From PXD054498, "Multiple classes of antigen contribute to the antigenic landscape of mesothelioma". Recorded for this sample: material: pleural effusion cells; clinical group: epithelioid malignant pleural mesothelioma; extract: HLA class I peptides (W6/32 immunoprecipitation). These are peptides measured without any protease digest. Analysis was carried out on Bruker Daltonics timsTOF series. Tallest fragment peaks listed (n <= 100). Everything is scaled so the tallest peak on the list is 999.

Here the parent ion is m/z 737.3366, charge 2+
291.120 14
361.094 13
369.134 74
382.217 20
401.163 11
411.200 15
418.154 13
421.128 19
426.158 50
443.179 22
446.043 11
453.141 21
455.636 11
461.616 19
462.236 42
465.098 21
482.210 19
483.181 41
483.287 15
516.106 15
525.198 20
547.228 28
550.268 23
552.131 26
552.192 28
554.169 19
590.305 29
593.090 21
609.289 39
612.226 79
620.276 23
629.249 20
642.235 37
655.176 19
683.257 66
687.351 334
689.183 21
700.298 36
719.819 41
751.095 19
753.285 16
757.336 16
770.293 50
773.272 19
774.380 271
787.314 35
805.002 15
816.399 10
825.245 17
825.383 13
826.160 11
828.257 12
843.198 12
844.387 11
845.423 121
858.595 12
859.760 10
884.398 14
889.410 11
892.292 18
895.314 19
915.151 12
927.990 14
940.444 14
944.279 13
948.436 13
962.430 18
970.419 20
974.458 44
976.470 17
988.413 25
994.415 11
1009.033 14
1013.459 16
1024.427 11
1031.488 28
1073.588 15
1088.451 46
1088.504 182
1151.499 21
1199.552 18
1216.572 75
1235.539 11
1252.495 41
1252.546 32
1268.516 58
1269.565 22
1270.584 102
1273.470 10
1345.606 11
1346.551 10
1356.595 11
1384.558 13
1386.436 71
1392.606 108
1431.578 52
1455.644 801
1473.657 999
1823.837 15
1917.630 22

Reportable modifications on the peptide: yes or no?
No.

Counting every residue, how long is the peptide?
A total of 13 residues.

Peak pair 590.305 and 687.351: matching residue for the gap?
Gap of 97.046 observed, consistent with residue mass 97.053 for proline (P).

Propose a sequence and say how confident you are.
QEQGGEASPQRTW
Confidence: secure
Close rivals: none

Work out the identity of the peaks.
462.236  y3
590.305  y4
687.351  y5
774.380  y6
845.423  y7
974.458  y8
1031.488  y9
1088.504  y10
1216.572  y11
1345.606  y12
443.179  b4
629.249  b6
700.298  b7
787.314  b8
1269.565  b12
757.336  y6-NH3
1013.459  y9-H2O
1199.552  y11-NH3
369.134  b3-NH3
426.158  b4-NH3
482.210  b5-H2O
483.181  b5-NH3
612.226  b6-NH3
683.257  b7-NH3
770.293  b8-NH3
994.415  b10-H2O
1151.499  b11-NH3
1252.546  b12-NH3
1473.657  p
382.217  int PQR

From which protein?
Drebrin-like protein (DBNL, Q9UJU6), residues 225 to 237.

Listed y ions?
y3, y4, y5, y6, y7, y8, y9, y10, y11 and y12.